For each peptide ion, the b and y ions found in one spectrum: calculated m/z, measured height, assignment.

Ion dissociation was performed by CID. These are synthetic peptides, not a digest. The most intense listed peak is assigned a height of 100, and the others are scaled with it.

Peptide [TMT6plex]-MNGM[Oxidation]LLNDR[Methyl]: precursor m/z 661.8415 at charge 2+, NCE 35
189.135 ... 17 = y1
304.162 ... 7 = y2
361.211 ... 19 = b1
418.204 ... 5 = y3
475.254 ... 15 = b2
481.740 ... 5 = y8^2
531.289 ... 11 = y4
532.275 ... 10 = b3
644.373 ... 32 = y5
679.310 ... 15 = b4
791.408 ... 5 = y6
792.395 ... 22 = b5
848.429 ... 13 = y7
905.479 ... 22 = b6
962.472 ... 22 = y8
1019.522 ... 19 = b7
1134.548 ... 100 = b8

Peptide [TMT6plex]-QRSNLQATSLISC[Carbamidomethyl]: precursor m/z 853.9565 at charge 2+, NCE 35
266.081 ... 5 = y2
358.229 ... 3 = b1
379.165 ... 3 = y3
478.777 ... 7 = b6^2
514.330 ... 8 = b2
564.820 ... 11 = b8^2
579.281 ... 1 = y5
601.362 ... 3 = b3
608.336 ... 38 = b9^2
664.878 ... 100 = b10^2
680.328 ... 2 = y6
715.405 ... 5 = b4
721.420 ... 98 = b11^2
751.365 ... 7 = y7
764.936 ... 54 = b12^2
828.489 ... 11 = b5
956.547 ... 13 = b6
992.508 ... 1 = y9
1027.585 ... 9 = b7
1106.551 ... 1 = y10
1128.632 ... 8 = b8
1215.664 ... 4 = b9
1328.748 ... 11 = b10
1349.684 ... 1 = y12
1441.832 ... 11 = b11
1528.865 ... 1 = b12

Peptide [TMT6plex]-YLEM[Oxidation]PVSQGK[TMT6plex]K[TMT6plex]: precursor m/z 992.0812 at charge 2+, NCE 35
393.234 ... 33 = b1
635.360 ... 100 = b3
782.396 ... 33 = b4
790.555 ... 33 = y3
1005.646 ... 33 = y5
1201.767 ... 67 = y7

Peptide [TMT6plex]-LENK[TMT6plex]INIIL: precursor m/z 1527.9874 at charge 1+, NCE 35
472.313 ... 2 = y4
586.340 ... 2 = b3
942.655 ... 3 = y6
943.598 ... 30 = b4
1056.682 ... 44 = b5
1170.725 ... 55 = b6
1185.740 ... 9 = y8
1283.809 ... 91 = b7
1396.893 ... 100 = b8

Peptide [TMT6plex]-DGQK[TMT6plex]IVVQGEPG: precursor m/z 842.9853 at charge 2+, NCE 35
345.197 ... 3 = b1
487.215 ... 2 = y5
550.347 ... 8 = b6^2
586.283 ... 2 = y6
599.882 ... 9 = b7^2
663.911 ... 16 = b8^2
670.890 ... 1 = y11^2
692.422 ... 14 = b9^2
756.943 ... 100 = b10^2
805.469 ... 4 = b11^2
887.535 ... 2 = b4
1000.619 ... 3 = b5
1099.688 ... 5 = b6
1198.756 ... 5 = b7
1340.774 ... 2 = y11
1512.879 ... 3 = b10

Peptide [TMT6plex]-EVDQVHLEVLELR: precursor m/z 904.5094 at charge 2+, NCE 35
288.203 ... 11 = y2
359.213 ... 22 = b1
417.246 ... 3 = y3
436.266 ... 3 = y7^2
458.281 ... 14 = b2
469.251 ... 9 = b6^2
504.795 ... 3 = y8^2
525.793 ... 10 = b7^2
530.330 ... 14 = y4
554.330 ... 1 = y9^2
573.308 ... 100 = b3
590.314 ... 40 = b8^2
618.359 ... 7 = y10^2
629.398 ... 30 = y5
639.848 ... 34 = b9^2
675.872 ... 6 = y11^2
696.390 ... 9 = b10^2
701.367 ... 42 = b4
725.407 ... 3 = y12^2
758.441 ... 18 = y6
760.912 ... 11 = b11^2
800.435 ... 44 = b5
817.454 ... 8 = b12^2
871.525 ... 42 = y7
937.494 ... 25 = b6
1008.584 ... 53 = y8
1050.578 ... 15 = b7
1107.652 ... 25 = y9
1179.621 ... 30 = b8
1235.711 ... 87 = y10
1278.689 ... 32 = b9
1350.738 ... 26 = y11
1391.773 ... 9 = b10
1449.806 ... 26 = y12
1520.816 ... 24 = b11
1633.900 ... 10 = b12

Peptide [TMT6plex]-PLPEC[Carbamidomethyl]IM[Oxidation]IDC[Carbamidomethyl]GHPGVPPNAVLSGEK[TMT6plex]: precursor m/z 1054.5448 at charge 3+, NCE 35
376.276 ... 6 = y1
440.307 ... 9 = b2
505.318 ... 1 = y2
523.806 ... 2 = y8^2
562.340 ... 6 = y3
572.332 ... 1 = y9^2
620.859 ... 38 = y10^2
649.372 ... 9 = y4
666.402 ... 4 = b4
747.430 ... 31 = y13^2
762.456 ... 10 = y5
815.959 ... 3 = y14^2
826.433 ... 5 = b5
834.891 ... 23 = b12^2
844.470 ... 2 = y15^2
861.524 ... 5 = y6
883.417 ... 3 = b13^2
911.928 ... 11 = b14^2
924.485 ... 17 = y16^2
932.561 ... 6 = y7
939.517 ... 7 = b6
961.462 ... 68 = b15^2
981.999 ... 3 = y17^2
1009.989 ... 3 = b16^2
1038.541 ... 1 = y18^2
1086.552 ... 4 = b7
1112.059 ... 1 = y19^2
1115.536 ... 3 = b18^2
1143.657 ... 7 = y9
1151.055 ... 2 = b19^2
1168.601 ... 2 = y20^2
1199.637 ... 3 = b8
1200.589 ... 5 = b20^2
1240.710 ... 100 = y10
1248.616 ... 3 = y21^2
1257.131 ... 3 = b21^2
1300.647 ... 2 = b22^2
1314.663 ... 13 = b9
1329.158 ... 1 = b23^2
1339.778 ... 4 = y11
1361.664 ... 14 = y23^2
1393.679 ... 3 = b24^2
1396.800 ... 3 = y12
1474.694 ... 2 = b10
1493.853 ... 29 = y13
1531.716 ... 6 = b11
1668.775 ... 8 = b12
1921.917 ... 2 = b15

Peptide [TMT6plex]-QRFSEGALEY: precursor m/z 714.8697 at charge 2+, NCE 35
358.229 ... 1 = b1
439.240 ... 10 = b5^2
467.751 ... 5 = b6^2
495.245 ... 2 = y4
503.269 ... 22 = b7^2
514.330 ... 2 = b2
559.811 ... 33 = b8^2
624.333 ... 100 = b9^2
661.398 ... 1 = b3
748.430 ... 1 = b4
877.473 ... 4 = b5
934.494 ... 2 = b6
1005.531 ... 10 = b7
1071.510 ... 2 = y9
1118.616 ... 9 = b8
1247.658 ... 2 = b9

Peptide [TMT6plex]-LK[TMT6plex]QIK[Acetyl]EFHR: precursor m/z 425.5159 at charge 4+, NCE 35
156.593 ... 4 = y2^2
175.119 ... 11 = y1
230.127 ... 20 = y3^2
294.648 ... 3 = y4^2
312.178 ... 32 = y2
343.254 ... 1 = b1
350.760 ... 29 = b2^2
371.258 ... 16 = b5^3
379.701 ... 17 = y5^2
414.789 ... 95 = b3^2
436.243 ... 5 = y6^2
459.246 ... 61 = y3
463.295 ... 2 = b7^3
471.331 ... 82 = b4^2
500.272 ... 16 = y7^2
508.982 ... 25 = b8^3
556.384 ... 24 = b5^2
588.289 ... 100 = y4
620.905 ... 73 = b6^2
694.439 ... 6 = b7^2
758.394 ... 17 = y5
871.478 ... 2 = y6